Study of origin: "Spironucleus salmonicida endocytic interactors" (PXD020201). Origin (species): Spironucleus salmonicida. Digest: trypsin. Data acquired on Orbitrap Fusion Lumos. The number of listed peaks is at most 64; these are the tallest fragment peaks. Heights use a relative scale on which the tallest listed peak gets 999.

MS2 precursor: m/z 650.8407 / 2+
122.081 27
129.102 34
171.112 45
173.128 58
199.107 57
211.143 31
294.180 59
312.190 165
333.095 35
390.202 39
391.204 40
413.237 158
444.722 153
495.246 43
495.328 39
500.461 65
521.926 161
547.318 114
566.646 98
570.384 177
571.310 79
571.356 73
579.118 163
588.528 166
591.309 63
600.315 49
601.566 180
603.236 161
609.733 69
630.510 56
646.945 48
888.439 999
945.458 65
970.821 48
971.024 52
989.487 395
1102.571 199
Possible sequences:
1. TPLTPEDITASR	probable
Mods: none
Formula: C55H93N15O21
Calculated monoisotopic mass: 1299.6670 Da
Precursor error: -0.2 ppm
Matched intensity: 57%
Cleavages seen: 5 of 11
Protein match: Uncharacterized protein (SS50377_15614, V6LUX8)
Species: Spironucleus salmonicida
Precursor neutral mass: 1299.667 Da
Order taken from the database: P5-D7, I8-R12
Explained peaks:
122.081 27 unknown
129.102 34 unknown
171.112 45 a2
173.128 58 unknown
199.107 57 b2
211.143 31 internal PL
294.180 59 b3-H2O
312.190 165 b3
333.095 35 unknown
390.202 39 unknown
391.204 40 unknown
413.237 158 b4
444.722 153 y8++
495.246 43 y9++
495.328 39 unknown
500.461 65 unknown
521.926 161 unknown
547.318 114 y5
566.646 98 unknown
570.384 177 unknown
571.310 79 unknown
571.356 73 unknown
579.118 163 unknown
588.528 166 unknown
591.309 63 y11-H2O++
600.315 49 y11++
601.566 180 unknown
603.236 161 unknown
609.733 69 unknown
630.510 56 unknown
646.945 48 unknown
888.439 999 y8
945.458 65 unknown
970.821 48 unknown
971.024 52 unknown
989.487 395 y9
1102.571 199 y10